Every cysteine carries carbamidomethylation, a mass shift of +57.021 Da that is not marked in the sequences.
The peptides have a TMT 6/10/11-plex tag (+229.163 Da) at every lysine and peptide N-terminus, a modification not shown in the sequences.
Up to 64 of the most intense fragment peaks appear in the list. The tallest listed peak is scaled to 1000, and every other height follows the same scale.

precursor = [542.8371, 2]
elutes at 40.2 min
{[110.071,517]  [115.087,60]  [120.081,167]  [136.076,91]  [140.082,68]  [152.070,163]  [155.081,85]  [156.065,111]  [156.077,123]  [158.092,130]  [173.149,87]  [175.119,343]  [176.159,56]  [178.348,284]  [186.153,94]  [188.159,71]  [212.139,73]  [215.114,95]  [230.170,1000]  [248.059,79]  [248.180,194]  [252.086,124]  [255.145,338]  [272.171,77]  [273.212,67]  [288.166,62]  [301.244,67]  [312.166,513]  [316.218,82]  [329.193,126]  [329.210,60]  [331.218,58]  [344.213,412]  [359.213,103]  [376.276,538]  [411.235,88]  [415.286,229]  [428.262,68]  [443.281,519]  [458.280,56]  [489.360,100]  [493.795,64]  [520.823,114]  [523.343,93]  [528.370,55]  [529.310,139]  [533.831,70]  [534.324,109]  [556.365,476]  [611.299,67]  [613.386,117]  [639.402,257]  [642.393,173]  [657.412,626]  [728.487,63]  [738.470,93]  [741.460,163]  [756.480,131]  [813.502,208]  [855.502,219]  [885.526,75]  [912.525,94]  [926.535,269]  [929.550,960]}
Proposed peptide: NVITVGPR (prob. 99%)
Mods: only the fixed ones
Formula: C45[13C]4H86N13[15N]O13
Theoretical neutral mass: 1083.6603 Da
Precursor error: -0.6 ppm
Bonds covered: 7 of 7
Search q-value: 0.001
Protein match: Catalase (CAT, P04040)
Neutral mass: 1083.660 Da
Cleavage: one end was not made by the enzyme
Residues the ladder does not order: none
Marked peaks:
mz,ion
230.170,tag ion
657.412,b4
443.281,b2
312.166,y3-NH3
556.365,b3
344.213,b1
175.119,y1
255.145,y2-NH3
639.402,b4-H2O
415.286,a2
813.502,b6
642.393,y6
741.460,y7
529.310,y5
756.480,b5
158.092,y1-NH3
329.193,y3
534.324,p-NH3(2+)
738.470,b5-H2O
411.235,y4-NH3
155.081,int GP
316.218,a1
272.171,y2
533.831,p-H2O(2+)
428.262,y4
728.487,a5
528.370,a3

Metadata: Species in the dataset: Homo sapiens and Mus musculus. Recorded for this sample: material: patient-derived xenograft tumor; clinical group: ER-positive breast cancer; fraction: 05. The digestion used trypsin. The fragmentation method was HCD, and the measurements were made on LTQ Orbitrap.